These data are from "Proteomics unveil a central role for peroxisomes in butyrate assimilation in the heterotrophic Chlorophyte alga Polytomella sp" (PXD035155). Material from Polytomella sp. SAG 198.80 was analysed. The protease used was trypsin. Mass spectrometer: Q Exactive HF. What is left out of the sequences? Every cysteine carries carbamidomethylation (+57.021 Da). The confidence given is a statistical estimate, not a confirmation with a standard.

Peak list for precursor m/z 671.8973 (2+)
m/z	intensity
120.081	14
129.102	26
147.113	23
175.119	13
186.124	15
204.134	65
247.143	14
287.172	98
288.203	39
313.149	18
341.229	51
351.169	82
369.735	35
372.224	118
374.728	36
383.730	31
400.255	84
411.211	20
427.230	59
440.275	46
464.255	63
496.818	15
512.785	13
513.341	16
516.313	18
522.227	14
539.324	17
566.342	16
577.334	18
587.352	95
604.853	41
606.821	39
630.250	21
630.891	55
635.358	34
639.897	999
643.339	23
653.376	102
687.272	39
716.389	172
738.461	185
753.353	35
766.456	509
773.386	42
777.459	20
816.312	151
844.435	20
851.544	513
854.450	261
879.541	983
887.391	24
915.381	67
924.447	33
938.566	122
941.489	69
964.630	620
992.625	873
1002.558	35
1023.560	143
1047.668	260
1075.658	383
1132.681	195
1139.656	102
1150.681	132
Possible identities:
- ALRPQSIILM(+15.99)GK: 99%
PTMs: oxidation on M10
Molecular formula: C59H107N17O16S
Calculated mass: 1341.7802 Da
Precursor mass error: -0.1 ppm
Explained intensity: 75%
Bonds covered: 8 of 11
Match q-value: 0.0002
Protein match: 60S acidic ribosomal protein P0 (PPAR00522_LOCUS22097, A0A7S0YXH1)
Protein positions: 46-57
Observed mass: 1341.780 Da
Order taken from the database: A1-R3, P4-Q5
Ion assignments: {"129.102": "y1-H2O", "147.113": "y1", "186.124": "y2-H2O", "204.134": "y2", "287.172": "y3-CH4SO", "313.149": "PQS internal", "341.229": "b3", "351.169": "y3", "374.728": "b7-H2O^2+", "383.730": "b7^2+", "400.255": "y4-CH4SO", "440.275": "b8^2+", "464.255": "y4", "496.818": "b9^2+", "513.341": "y5-CH4SO", "566.342": "b5", "577.334": "y5", "635.358": "b6-H2O", "639.897": "p-CH4SO^2+", "653.376": "b6", "738.461": "a7", "766.456": "b7", "777.459": "y7", "851.544": "a8", "879.541": "b8", "938.566": "y9-CH4SO", "964.630": "a9", "992.625": "b9", "1002.558": "y9", "1075.658": "b10-CH4SO", "1132.681": "b11-CH4SO", "1139.656": "b10"}
Likely co-fragmented peptide: FTDEHGEVCPANWTPGAK, 3+, precursor 672.64. Ions: y4 372.224, b5 630.250, b6 687.272, b7 816.312, y8 844.435, b8 915.381, y9 941.489